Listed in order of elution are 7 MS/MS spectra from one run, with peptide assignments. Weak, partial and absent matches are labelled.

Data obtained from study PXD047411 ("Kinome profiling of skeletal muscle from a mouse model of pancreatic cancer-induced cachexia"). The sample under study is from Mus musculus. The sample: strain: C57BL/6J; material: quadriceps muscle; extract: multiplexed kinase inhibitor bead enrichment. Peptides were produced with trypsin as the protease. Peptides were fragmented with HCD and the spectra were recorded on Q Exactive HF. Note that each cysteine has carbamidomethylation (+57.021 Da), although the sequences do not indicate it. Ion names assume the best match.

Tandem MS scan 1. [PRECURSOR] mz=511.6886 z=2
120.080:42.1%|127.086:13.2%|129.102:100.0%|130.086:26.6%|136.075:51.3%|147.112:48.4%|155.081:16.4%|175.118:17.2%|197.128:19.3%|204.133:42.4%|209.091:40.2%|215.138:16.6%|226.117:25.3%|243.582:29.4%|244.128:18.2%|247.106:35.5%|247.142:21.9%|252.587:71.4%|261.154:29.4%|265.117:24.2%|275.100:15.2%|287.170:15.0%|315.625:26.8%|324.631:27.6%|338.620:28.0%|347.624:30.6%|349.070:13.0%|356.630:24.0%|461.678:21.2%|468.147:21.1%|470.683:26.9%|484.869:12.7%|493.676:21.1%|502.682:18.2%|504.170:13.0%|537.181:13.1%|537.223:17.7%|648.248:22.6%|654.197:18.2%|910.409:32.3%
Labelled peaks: none
Suggested sequence: none found

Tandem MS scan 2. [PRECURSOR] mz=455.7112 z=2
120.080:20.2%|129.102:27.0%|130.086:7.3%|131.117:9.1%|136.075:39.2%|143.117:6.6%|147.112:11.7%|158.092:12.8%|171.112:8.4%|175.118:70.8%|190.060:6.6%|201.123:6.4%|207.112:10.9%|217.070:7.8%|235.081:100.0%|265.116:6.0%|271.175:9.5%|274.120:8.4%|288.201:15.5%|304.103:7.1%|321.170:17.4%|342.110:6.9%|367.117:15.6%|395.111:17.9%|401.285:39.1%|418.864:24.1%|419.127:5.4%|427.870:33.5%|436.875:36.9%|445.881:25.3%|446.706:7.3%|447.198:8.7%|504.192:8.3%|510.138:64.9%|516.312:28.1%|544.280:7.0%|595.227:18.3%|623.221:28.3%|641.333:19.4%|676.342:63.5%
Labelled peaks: 175.118 is y(1), 288.201 is y(2), 401.285 is y(3), 516.312 is y(4), 676.342 is y(5), 235.081 is b(2), 395.111 is b(3), 510.138 is b(4), 623.221 is b(5), 158.092 is y(1)-NH3, 271.175 is y(2)-NH3, 217.070 is b(2)-H2O, 367.117 is a(3), 595.227 is a(5), 446.706 is prec-H2O(2+), 447.198 is prec-NH3(2+)
Suggested sequence: HD(-h2o)CDLLR
Conf.: strong
Not ruled out: n/a
Modifications: dehydration on D2; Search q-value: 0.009

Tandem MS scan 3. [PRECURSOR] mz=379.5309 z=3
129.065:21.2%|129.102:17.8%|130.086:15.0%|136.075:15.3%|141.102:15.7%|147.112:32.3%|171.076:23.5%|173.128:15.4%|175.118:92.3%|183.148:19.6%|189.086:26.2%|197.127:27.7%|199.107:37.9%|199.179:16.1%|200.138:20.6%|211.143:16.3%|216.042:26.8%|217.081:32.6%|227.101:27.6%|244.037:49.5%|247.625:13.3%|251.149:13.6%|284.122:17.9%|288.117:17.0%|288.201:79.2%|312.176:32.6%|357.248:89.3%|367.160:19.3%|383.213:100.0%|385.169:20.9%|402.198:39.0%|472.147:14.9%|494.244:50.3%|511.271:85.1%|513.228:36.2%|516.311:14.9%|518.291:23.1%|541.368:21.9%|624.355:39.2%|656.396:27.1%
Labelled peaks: 175.118 is y(1), 312.176 is y(2), 383.213 is y(3), 511.271 is y(4), 624.355 is y(5), 227.101 is b(2), 284.122 is b(3), 385.169 is b(4), 513.228 is b(5), 494.244 is y(4)-NH3, 247.625 is y(4)-NH3(2+), 367.160 is b(4)-H2O, 199.107 is a(2), 288.117 is EGT internal
Suggested sequence: PEGTQLQAHR
Conf.: very strong
Not ruled out: n/a
Modifications: none; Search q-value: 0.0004; Termini: one end was not made by the enzyme

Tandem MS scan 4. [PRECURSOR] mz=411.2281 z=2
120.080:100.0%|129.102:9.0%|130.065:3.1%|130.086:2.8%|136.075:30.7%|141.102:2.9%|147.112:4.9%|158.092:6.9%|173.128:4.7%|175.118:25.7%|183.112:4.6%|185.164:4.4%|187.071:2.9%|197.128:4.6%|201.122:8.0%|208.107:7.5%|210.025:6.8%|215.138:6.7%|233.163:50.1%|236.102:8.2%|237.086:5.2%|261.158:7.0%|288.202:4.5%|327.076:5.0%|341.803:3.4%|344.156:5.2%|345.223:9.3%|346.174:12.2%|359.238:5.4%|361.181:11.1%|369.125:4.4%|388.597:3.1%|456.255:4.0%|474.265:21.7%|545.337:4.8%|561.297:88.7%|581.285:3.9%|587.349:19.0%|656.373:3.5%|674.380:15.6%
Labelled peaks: 175.118 is y(1), 361.181 is y(3), 474.265 is y(4), 561.297 is y(5), 674.380 is y(6), 261.158 is b(2), 158.092 is y(1)-NH3, 344.156 is y(3)-NH3, 456.255 is y(4)-H2O, 656.373 is y(6)-H2O, 233.163 is a(2), 173.128 is LS-CO internal, 183.112 is LS-H2O internal, 187.071 is GE internal, 201.122 is LS internal, 120.080 is immonium F
Suggested sequence: FLSLGER
Conf.: very strong
Not ruled out: n/a
Modifications: none; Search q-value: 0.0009; Termini: one end was not made by the enzyme

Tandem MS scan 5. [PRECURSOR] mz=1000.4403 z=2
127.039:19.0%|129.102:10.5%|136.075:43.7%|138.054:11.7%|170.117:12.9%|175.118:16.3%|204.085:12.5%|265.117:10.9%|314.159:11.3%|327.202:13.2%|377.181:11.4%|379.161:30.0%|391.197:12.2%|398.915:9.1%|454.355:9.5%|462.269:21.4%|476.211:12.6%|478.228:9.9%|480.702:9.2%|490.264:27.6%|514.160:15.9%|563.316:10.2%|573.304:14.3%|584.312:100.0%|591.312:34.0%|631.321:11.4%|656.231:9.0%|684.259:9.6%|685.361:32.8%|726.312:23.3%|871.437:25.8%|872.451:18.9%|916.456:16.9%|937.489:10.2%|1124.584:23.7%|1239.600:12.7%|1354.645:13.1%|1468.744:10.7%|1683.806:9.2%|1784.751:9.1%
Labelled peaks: 175.118 is y(1), 584.312 is y(6), 685.361 is y(7), 871.437 is y(8), 1124.584 is y(11), 1239.600 is y(12), 1354.645 is y(13)
Suggested sequence: AGAGGDSEDDGPVWTPGPASR with an M+1 precursor
Conf.: strong
Not ruled out: n/a
Modifications: none; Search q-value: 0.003

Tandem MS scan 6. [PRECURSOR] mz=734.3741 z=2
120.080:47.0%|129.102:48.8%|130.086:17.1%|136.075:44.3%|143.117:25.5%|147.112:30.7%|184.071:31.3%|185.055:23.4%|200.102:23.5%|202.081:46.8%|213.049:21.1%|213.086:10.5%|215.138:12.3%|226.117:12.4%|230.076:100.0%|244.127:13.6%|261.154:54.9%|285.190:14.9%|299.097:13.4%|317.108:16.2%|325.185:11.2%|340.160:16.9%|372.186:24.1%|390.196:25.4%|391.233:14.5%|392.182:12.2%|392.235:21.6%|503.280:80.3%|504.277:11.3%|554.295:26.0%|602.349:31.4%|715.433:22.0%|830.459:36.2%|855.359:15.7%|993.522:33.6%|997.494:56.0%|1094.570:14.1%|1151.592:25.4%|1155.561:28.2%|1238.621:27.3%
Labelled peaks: 147.112 is y(1), 554.295 is y(4), 997.494 is y(9), 1155.561 is y(11), 200.102 is b(3), 129.102 is y(1)-H2O, 130.086 is y(1)-NH3, 120.080 is immonium F, 136.075 is immonium Y
Suggested sequence: AAGISAPSATSPFYK
Conf.: strong
Not ruled out: n/a
Modifications: none; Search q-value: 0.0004; Termini: one end was not made by the enzyme

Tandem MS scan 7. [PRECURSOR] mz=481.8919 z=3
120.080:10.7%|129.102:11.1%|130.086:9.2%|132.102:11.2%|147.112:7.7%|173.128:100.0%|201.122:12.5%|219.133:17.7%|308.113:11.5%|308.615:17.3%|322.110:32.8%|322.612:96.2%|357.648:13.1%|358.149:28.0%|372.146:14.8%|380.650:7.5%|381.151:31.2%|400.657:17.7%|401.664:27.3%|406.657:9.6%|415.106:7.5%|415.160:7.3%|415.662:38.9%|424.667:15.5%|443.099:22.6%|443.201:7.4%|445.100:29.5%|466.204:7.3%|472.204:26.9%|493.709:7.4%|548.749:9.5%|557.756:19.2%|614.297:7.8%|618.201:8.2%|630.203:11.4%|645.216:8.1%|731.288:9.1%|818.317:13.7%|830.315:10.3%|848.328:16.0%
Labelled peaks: 147.112 is y(1), 557.756 is y(9)(2+), 614.297 is y(10)(2+), 129.102 is y(1)-H2O, 130.086 is y(1)-NH3, 548.749 is y(9)-H2O(2+)
Suggested sequence: DTLPYEELQGLK + a calcium ion in place of two protons (+37.947 Da) (site open)
Conf.: weak
Not ruled out: n/a